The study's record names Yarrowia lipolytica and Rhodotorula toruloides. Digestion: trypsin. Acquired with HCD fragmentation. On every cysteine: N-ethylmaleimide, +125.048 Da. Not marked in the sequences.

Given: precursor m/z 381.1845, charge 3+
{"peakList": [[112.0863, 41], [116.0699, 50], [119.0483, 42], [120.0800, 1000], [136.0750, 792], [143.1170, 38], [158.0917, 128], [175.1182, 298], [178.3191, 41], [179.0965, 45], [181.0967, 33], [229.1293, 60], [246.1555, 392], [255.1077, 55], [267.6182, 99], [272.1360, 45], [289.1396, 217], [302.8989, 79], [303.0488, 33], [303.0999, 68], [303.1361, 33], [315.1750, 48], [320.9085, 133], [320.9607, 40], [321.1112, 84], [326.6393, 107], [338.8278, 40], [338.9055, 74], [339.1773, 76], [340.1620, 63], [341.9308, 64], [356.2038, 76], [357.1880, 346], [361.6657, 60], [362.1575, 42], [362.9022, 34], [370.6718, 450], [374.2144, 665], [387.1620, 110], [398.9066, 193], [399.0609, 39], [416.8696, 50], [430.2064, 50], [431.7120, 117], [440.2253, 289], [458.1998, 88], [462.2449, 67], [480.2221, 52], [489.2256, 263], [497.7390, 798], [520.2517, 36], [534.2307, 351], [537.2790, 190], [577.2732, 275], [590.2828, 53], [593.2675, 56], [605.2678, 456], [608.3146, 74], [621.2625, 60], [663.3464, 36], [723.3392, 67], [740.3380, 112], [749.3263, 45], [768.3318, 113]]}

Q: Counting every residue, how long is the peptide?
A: The peptide has 9 residues.

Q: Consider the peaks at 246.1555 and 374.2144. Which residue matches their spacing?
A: For a gap of 128.0589, the match is glutamine (Q), with residue mass 128.0586.

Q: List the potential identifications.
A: FDRDAYQAR [99%]

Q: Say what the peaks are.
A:
175.1182: y1
246.1555: y2
374.2144: y3
537.2790: y4
608.3146: y5
723.3392: y6
440.2253: y7^2
497.7390: y8^2
534.2307: b4
267.6182: b4^2
605.2678: b5
303.1361: b5^2
768.3318: b6
158.0917: y1-NH3
229.1293: y2-NH3
356.2038: y3-H2O
357.1880: y3-NH3
179.0965: y3-NH3^2
520.2517: y4-NH3
431.7120: y7-NH3^2
489.2256: y8-NH3^2
577.2732: a5
740.3380: a6
272.1360: internal DR
387.1620: internal DRD
458.1998: internal DRDA
112.0863: imm(R-NH3)
120.0800: imm(F)
136.0750: imm(Y)

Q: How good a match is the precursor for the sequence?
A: Theoretical m/z = 381.1843, thus error = +0.4 ppm.

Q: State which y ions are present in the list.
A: y1, y2, y3, y4, y5, y6, y7 and y8.